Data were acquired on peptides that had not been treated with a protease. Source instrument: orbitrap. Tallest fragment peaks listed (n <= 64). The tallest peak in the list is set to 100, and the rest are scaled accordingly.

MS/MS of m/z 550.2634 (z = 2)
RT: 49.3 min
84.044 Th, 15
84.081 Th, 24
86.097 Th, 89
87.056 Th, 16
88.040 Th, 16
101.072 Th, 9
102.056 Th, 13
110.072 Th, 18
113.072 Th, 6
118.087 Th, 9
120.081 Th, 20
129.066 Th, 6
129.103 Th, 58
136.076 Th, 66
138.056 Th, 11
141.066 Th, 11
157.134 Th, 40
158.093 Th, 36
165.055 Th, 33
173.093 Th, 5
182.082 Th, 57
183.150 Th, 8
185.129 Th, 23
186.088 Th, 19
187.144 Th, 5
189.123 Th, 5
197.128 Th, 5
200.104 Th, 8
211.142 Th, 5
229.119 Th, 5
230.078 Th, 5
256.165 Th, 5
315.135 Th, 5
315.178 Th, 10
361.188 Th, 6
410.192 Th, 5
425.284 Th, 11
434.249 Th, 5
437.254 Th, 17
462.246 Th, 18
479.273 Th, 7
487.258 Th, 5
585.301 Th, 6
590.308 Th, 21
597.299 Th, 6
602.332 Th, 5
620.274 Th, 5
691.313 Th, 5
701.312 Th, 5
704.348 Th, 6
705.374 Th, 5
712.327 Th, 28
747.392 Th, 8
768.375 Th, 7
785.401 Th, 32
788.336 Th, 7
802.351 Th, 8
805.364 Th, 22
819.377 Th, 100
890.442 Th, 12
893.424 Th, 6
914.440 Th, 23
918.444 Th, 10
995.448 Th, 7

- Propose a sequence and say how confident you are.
  NAEGRYNLY
ID confidence: 0.99

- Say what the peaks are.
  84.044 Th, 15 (imm(E-H2O))
84.081 Th, 24 (?)
86.097 Th, 89 (imm(L/I))
87.056 Th, 16 (a1)
88.040 Th, 16 (?)
101.072 Th, 9 (?)
102.056 Th, 13 (imm(E))
110.072 Th, 18 (?)
113.072 Th, 6 (?)
118.087 Th, 9 (?)
120.081 Th, 20 (?)
129.066 Th, 6 (?)
129.103 Th, 58 (?)
136.076 Th, 66 (imm(Y))
138.056 Th, 11 (?)
141.066 Th, 11 (?)
157.134 Th, 40 (?)
158.093 Th, 36 (a2)
165.055 Th, 33 (?)
173.093 Th, 5 (?)
182.082 Th, 57 (y1)
183.150 Th, 8 (?)
185.129 Th, 23 (?)
186.088 Th, 19 (b2)
187.144 Th, 5 (?)
189.123 Th, 5 (?)
197.128 Th, 5 (?)
200.104 Th, 8 (?)
211.142 Th, 5 (?)
229.119 Th, 5 (?)
230.078 Th, 5 (?)
256.165 Th, 5 (?)
315.135 Th, 5 (b3)
315.178 Th, 10 (?)
361.188 Th, 6 (?)
410.192 Th, 5 (?)
425.284 Th, 11 (?)
434.249 Th, 5 (?)
437.254 Th, 17 (?)
462.246 Th, 18 (?)
479.273 Th, 7 (?)
487.258 Th, 5 (?)
585.301 Th, 6 (?)
590.308 Th, 21 (?)
597.299 Th, 6 (?)
602.332 Th, 5 (?)
620.274 Th, 5 (?)
691.313 Th, 5 (b6)
701.312 Th, 5 (?)
704.348 Th, 6 (?)
705.374 Th, 5 (?)
712.327 Th, 28 (?)
747.392 Th, 8 (?)
768.375 Th, 7 (y6-NH3)
785.401 Th, 32 (y6)
788.336 Th, 7 (b7-NH3)
802.351 Th, 8 (?)
805.364 Th, 22 (b7)
819.377 Th, 100 (?)
890.442 Th, 12 (?)
893.424 Th, 6 (?)
914.440 Th, 23 (y7)
918.444 Th, 10 (b8)
995.448 Th, 7 (?)